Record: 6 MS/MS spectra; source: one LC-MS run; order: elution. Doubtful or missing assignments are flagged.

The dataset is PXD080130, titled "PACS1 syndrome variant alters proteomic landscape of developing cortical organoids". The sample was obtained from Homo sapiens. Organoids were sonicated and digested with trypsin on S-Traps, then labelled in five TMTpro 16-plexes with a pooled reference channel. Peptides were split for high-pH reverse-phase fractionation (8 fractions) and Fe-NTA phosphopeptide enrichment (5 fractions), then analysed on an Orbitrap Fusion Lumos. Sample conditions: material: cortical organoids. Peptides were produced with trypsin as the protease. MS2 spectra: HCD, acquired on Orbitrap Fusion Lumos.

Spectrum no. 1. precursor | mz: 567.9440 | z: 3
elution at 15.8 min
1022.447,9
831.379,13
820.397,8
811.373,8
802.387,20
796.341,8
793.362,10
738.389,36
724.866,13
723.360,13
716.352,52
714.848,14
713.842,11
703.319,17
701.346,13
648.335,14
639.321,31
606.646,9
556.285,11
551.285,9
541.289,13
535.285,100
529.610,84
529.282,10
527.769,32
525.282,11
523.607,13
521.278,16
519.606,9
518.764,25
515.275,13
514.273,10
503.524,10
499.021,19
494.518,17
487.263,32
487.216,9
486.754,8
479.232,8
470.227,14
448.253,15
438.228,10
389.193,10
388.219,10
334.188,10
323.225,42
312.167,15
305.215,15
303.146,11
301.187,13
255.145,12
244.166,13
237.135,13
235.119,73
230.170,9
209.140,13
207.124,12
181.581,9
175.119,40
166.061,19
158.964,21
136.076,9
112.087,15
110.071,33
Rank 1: [TMTpro]-RS[Phospho]SRDMAGGAGPR
Certainty: 45%
Competing matches: [TMTpro]-RSS[Phospho]RDMAGGAGPR [45%]
Localization is not certain.
From protein: Kinesin light chain 2 (KLC2, Q9H0B6); Organism: Homo sapiens; Precursor neutral mass: 1700.810 Da
Interpreted peaks for the leading candidate:
| m/z | ion |
|---|---|
| 175.119 | y1 |
| 514.273 | y6 |
| 716.352 | y8 |
| 831.379 | y9 |
| 255.145 | y2-NH3 |
| 312.167 | y3-NH3 |
| 535.285 | prec-H3PO4 3+ |
| 112.087 | imm(R-NH3) |
| 305.215 | tag ion |

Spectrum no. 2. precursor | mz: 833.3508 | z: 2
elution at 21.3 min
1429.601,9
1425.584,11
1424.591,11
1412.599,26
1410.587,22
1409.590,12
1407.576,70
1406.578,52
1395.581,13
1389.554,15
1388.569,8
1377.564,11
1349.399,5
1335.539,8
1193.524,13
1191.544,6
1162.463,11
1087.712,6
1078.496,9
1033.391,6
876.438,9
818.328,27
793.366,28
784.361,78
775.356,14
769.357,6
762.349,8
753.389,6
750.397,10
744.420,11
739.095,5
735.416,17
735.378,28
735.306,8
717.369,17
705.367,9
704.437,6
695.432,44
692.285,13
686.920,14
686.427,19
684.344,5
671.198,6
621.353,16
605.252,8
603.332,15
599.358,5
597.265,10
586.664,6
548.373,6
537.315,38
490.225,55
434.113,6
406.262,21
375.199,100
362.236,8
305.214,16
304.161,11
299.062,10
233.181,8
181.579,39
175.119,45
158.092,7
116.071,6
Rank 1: [TMTpro]-TSQEGS[Phospho]SDDAER
Certainty: 98%
Competing matches: -
Mods: a TMTpro tag on the N-terminus and phosphorylation on S6; Elemental formula: C55[13C]7H102N17[15N]2O32P; From protein: Transcriptional regulator ATRX (ATRX, P46100); Organism: Homo sapiens; Precursor neutral mass: 1664.687 Da
Interpreted peaks:
| m/z | ion |
|---|---|
| 175.119 | y1 |
| 304.161 | y2 |
| 375.199 | y3 |
| 490.225 | y4 |
| 605.252 | y5 |
| 692.285 | y6 |
| 406.262 | b1 |
| 621.353 | b3 |
| 750.397 | b4 |
| 158.092 | y1-NH3 |
| 818.328 | y8-H3PO4 |
| 1162.463 | y11-H3PO4 |
| 876.438 | b6-H3PO4 |
| 1078.496 | b8-H3PO4 |
| 1193.524 | b9-H3PO4 |
| 784.361 | prec-H3PO4 2+ |
| 305.214 | tag ion |

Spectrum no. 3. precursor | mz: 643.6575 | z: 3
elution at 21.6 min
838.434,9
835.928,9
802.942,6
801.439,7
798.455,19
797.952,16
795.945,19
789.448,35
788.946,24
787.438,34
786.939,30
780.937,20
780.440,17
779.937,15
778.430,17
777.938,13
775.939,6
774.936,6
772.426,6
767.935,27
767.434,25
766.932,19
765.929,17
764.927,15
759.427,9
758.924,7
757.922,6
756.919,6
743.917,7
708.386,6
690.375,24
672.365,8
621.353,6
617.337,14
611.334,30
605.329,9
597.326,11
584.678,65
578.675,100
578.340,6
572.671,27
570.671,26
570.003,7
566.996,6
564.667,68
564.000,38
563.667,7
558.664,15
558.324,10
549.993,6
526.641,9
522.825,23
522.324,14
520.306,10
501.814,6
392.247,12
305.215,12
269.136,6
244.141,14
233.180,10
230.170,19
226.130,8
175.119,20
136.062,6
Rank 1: [TMTpro]-SQTS[Phospho]PK[TMTpro]GGRS[Phospho]R
Certainty: 90%
Competing matches: -
Mods: a TMTpro tag on the N-terminus, phosphorylation on S4, a TMTpro tag on K6 and phosphorylation on S10; Elemental formula: C61[13C]14H133N21[15N]4O29P2; From protein: Serine/arginine repetitive matrix protein 2 (SRRM2, Q9UQ35); Organism: Homo sapiens; Precursor neutral mass: 1927.951 Da
Interpreted peaks:
| m/z | ion |
|---|---|
| 175.119 | y1 |
| 392.247 | b1 |
| 520.306 | b2 |
| 621.353 | b3 |
| 244.141 | y2-H3PO4 |
| 522.324 | y7-H3PO4 2+ |
| 690.375 | b4-H3PO4 |
| 787.438 | b5-H3PO4 |
| 305.215 | tag ion |

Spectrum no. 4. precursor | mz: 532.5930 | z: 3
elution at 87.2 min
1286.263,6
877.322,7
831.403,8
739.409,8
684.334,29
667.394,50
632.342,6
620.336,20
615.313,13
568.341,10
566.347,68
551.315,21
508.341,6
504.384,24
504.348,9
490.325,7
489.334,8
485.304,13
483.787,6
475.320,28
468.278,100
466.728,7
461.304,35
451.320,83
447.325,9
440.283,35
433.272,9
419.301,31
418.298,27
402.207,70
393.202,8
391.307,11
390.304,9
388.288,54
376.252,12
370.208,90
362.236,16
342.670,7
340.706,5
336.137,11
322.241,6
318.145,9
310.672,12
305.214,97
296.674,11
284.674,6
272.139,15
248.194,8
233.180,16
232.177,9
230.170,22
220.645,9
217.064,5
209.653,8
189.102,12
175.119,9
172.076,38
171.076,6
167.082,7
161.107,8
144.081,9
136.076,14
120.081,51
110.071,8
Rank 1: [TMTpro]-YM[Oxidation]S[Phospho]FTDK[TMTpro]
Certainty: 99%
Competing matches: -
Mods: a TMTpro tag on the N-terminus, oxidation on M2, phosphorylation on S3 and a TMTpro tag on K7; Elemental formula: C56[13C]14H109N10[15N]4O23PS; From protein: Serine/threonine-protein kinase PAK 1 (PAK1, Q13153); Organism: Homo sapiens; Precursor neutral mass: 1594.757 Da
Interpreted peaks:
| m/z | ion |
|---|---|
| 451.320 | y1 |
| 566.347 | y2 |
| 667.394 | y3 |
| 468.278 | b1 |
| 615.313 | b2 |
| 551.315 | b2-CH4SO |
| 684.334 | b3-H3PO4 |
| 831.403 | b4-H3PO4 |
| 440.283 | a1 |
| 120.081 | imm(F) |
| 136.076 | imm(Y) |
| 305.214 | tag ion |

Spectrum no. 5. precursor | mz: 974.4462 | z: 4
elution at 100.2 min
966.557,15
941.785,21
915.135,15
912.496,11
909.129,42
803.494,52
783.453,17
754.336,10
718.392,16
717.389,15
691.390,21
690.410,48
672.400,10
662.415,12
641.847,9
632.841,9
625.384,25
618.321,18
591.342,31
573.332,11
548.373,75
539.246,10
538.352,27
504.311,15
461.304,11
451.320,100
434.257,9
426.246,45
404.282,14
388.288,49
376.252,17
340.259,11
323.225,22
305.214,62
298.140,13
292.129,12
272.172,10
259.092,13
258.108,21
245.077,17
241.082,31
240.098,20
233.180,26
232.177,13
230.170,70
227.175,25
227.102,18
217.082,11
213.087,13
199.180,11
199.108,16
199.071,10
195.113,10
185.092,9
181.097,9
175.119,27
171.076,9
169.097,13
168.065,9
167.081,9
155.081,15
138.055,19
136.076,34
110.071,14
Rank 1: [TMTpro]-AQSVLYQSDLDESESC[Carbamidomethyl]TAEDGATSRPLSS[Phospho]PPGR
Certainty: 65%
Competing matches: [TMTpro]-AQSVLYQSDLDESESC[Carbamidomethyl]TAEDGATSRPLS[Phospho]SPPGR [10%]; [TMTpro]-AQSVLY[Phospho]QSDLDESESC[Carbamidomethyl]TAEDGATSRPLSSPPGR [5%]
Localization is not certain.
From protein: Adhesion G protein-coupled receptor L1 (ADGRL1, O94910); Organism: Homo sapiens; Precursor neutral mass: 3893.756 Da
Interpreted peaks for the leading candidate:
| m/z | ion |
|---|---|
| 175.119 | y1 |
| 426.246 | y4 |
| 376.252 | b1 |
| 504.311 | b2 |
| 591.342 | b3 |
| 690.410 | b4 |
| 803.494 | b5 |
| 966.557 | b6 |
| 632.841 | y13-H3PO4 2+ |
| 573.332 | b3-H2O |
| 672.400 | b4-H2O |
| 662.415 | a4 |
| 136.076 | imm(Y) |
| 305.214 | tag ion |

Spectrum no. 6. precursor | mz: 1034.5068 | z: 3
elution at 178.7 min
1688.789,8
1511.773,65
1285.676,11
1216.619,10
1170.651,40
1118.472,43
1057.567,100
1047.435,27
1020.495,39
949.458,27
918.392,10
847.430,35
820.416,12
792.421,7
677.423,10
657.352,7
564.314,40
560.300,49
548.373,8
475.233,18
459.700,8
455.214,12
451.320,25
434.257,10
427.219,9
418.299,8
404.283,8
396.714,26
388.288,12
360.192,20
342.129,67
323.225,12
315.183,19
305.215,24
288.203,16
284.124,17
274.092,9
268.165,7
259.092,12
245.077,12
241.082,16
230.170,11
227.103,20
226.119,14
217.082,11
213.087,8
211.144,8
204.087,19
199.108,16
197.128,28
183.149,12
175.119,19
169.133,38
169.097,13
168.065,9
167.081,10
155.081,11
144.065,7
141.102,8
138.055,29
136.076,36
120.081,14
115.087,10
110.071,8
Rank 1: [TMTpro]-EGS[Phospho]PYEAPVYIPEDIPIPADFELR
Certainty: 99%
Competing matches: -
Mods: a TMTpro tag on the N-terminus and phosphorylation on S3; Elemental formula: C134[13C]7H211N28[15N]2O46P; From protein: Histone-lysine N-methyltransferase PRDM16 (PRDM16, Q9HAZ2); Organism: Homo sapiens; Precursor neutral mass: 3100.499 Da
Interpreted peaks:
| m/z | ion |
|---|---|
| 175.119 | y1 |
| 288.203 | y2 |
| 564.314 | y4 |
| 847.430 | y7 |
| 1057.567 | y9 |
| 1170.651 | y10 |
| 1285.676 | y11 |
| 1511.773 | y13 |
| 434.257 | b1 |
| 918.392 | b5 |
| 1047.435 | b6 |
| 1118.472 | b7 |
| 560.300 | b3-H3PO4 |
| 657.352 | b4-H3PO4 |
| 820.416 | b5-H3PO4 |
| 949.458 | b6-H3PO4 |
| 1020.495 | b7-H3PO4 |
| 1216.619 | b9-H3PO4 |
| 141.102 | internal AP-CO |
| 169.097 | internal AP |
| 169.133 | internal PV-CO |
| 183.149 | internal IP-CO |
| 197.128 | internal PV |
| 199.108 | internal PE-CO |
| 211.144 | internal IP |
| 217.082 | internal ED-CO |
| 227.103 | internal PE |
| 245.077 | internal ED |
| 268.165 | internal APV |
| 284.124 | internal PAD |
| 342.129 | internal PED |
| 360.192 | internal PVY |
| 455.214 | internal IPED |
| 120.081 | imm(F) |
| 136.076 | imm(Y) |
| 305.215 | tag ion |